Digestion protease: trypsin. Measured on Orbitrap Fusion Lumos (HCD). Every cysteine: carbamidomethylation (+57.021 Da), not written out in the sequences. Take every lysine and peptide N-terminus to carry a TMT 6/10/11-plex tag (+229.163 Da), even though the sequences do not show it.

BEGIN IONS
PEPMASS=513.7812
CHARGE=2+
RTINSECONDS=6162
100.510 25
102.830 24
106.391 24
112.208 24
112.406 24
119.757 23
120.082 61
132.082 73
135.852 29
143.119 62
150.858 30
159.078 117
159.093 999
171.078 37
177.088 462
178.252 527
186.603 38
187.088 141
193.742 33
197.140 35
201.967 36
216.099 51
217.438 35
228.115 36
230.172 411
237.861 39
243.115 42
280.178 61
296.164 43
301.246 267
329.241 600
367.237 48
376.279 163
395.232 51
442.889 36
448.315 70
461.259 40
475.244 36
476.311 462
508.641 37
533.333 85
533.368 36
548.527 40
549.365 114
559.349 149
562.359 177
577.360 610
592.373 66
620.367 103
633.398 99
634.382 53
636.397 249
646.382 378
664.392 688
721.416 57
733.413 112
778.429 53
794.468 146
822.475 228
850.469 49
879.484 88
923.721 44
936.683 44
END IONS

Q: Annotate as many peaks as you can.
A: 177.088 is y2; 329.241 is b1; 476.311 is b2; 577.360 is b3; 664.392 is b4; 850.469 is b5; 159.078 is y2-H2O; 559.349 is b3-H2O; 646.382 is b4-H2O; 301.246 is a1; 448.315 is a2; 549.365 is a3; 636.397 is a4; 822.475 is a5; 120.082 is immonium F; 159.093 is immonium W; 230.172 is whole tag

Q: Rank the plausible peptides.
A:
- VFTSWTG	probable, 90%

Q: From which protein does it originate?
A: Lysyl endopeptidase (Q7M135, Lysobacter enzymogenes), residues 230 to 236; it is shared, with other genes numbering 1.

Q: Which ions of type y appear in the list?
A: y2.

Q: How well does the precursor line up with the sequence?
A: The calculated value is m/z 513.7765, and the resulting error is +9.1 ppm.